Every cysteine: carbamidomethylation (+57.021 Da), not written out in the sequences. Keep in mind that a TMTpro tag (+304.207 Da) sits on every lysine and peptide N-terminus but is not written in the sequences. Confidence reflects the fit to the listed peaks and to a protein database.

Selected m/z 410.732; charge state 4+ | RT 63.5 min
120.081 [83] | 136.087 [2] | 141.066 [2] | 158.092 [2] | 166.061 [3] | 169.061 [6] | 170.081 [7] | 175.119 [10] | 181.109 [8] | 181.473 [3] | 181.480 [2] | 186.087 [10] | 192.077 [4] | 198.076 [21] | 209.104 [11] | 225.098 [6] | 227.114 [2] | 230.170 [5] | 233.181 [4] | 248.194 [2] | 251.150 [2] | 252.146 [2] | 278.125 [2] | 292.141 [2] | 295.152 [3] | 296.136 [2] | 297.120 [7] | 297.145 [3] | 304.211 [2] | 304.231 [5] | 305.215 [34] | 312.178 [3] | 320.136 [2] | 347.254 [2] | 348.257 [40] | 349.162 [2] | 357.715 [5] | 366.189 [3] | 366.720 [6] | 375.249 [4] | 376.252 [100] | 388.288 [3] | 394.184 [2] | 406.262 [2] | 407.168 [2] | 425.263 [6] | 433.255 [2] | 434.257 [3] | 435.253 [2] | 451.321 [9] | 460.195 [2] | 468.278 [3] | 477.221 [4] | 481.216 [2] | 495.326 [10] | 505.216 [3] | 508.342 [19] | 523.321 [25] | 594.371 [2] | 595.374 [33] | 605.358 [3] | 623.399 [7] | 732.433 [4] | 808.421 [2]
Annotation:
m/z 120.08: imm. F
m/z 158.09: int. GQ-CO
m/z 181.11: int. AH-CO
m/z 186.09: int. GQ
m/z 209.10: int. AH
m/z 225.10: int. HS
m/z 278.13: int. AHS-H2O
m/z 296.14: int. AHS
m/z 305.22: tag ion
m/z 348.26: a1
m/z 357.72: y4-H2O^2
m/z 366.72: y4^2
m/z 376.25: b1
m/z 394.18: int. GQAH
m/z 451.32: y1
m/z 495.33: a2
m/z 508.34: y2
m/z 523.32: b2
m/z 595.37: y3
m/z 732.43: y4
Possible identities:
1. AFEGQAHSGK - 99%
Modifications: only the fixed ones
Calculated monoisotopic mass: 1638.8975 Da
Bond coverage: 6 of 9
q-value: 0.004
Neutral mass: 1638.899 Da

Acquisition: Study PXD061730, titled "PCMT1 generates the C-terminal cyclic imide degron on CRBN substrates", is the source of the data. The study covers Homo sapiens and Mus musculus. Cleavage enzyme: trypsin. Acquired on Orbitrap Eclipse with HCD.